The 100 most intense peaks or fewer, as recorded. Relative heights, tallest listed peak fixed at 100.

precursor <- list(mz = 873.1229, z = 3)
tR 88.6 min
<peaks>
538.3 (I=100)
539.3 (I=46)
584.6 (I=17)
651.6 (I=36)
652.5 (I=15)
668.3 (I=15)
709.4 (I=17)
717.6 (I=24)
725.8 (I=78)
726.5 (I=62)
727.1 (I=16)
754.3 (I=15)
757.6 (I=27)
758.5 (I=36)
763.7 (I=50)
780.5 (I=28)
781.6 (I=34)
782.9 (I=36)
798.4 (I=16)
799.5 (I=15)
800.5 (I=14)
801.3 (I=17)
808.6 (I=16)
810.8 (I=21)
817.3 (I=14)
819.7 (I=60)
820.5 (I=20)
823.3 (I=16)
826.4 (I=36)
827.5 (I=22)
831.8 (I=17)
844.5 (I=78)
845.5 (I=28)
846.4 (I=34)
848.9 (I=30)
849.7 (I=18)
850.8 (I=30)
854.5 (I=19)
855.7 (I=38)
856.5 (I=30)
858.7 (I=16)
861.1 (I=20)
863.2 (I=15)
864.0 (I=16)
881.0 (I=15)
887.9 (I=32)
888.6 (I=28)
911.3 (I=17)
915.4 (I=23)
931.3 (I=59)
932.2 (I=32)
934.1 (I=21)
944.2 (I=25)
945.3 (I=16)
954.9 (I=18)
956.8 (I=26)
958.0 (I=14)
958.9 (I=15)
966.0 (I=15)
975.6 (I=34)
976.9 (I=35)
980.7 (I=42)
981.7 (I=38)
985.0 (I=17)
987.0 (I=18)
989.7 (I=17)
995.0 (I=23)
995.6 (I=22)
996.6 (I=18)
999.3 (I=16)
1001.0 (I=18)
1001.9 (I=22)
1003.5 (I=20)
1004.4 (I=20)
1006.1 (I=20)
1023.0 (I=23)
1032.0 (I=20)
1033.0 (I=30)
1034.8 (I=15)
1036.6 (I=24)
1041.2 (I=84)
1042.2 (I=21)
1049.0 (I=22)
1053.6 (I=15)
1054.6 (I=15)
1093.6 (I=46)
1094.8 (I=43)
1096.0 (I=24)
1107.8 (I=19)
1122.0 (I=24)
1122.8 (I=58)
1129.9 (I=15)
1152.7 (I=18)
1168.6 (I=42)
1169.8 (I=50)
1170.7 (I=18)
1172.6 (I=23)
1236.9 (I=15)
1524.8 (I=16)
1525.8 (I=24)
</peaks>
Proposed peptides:
1) EALSDLQSPLNPC[Carbamidomethyl]VILSELYVEK - 99%
Elemental formula: C116H189N27O39S; Source protein: Phosphatidylinositol 4,5-bisphosphate 3-kinase catalytic subunit beta isoform (Pik3cb, Q8BTI9); Residues: 747-769; Species: Mus musculus; Measured neutral mass: 2616.347 Da
Fragment assignments: 538.3 -> y4, 651.6 -> y5, 780.5 -> y6, 980.7 -> y8, 1093.6 -> y9, 725.8 -> y12²⁺, 782.9 -> y13²⁺, 887.9 -> y15²⁺, 931.3 -> y16²⁺, 1152.7 -> y20²⁺, 757.6 -> b7, 844.5 -> b8, 1054.6 -> b10, 1168.6 -> b11, 1524.8 -> b14, 819.7 -> b15²⁺, 1036.6 -> b10-H2O, 539.3 -> y4 M+1, 652.5 -> y5 M+1, 845.5 -> b8 M+1

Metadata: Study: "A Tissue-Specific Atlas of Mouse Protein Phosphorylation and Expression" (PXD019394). Organism of origin: Mus musculus. Recorded for this sample: run type: fraction series; material: brain; extract: whole proteome, in-gel tryptic digest; fraction: 4. Protein digestion was performed with trypsin. Instrument = LTQ Orbitrap; fragmentation = CID. Fragment tolerance: 0.5 m/z.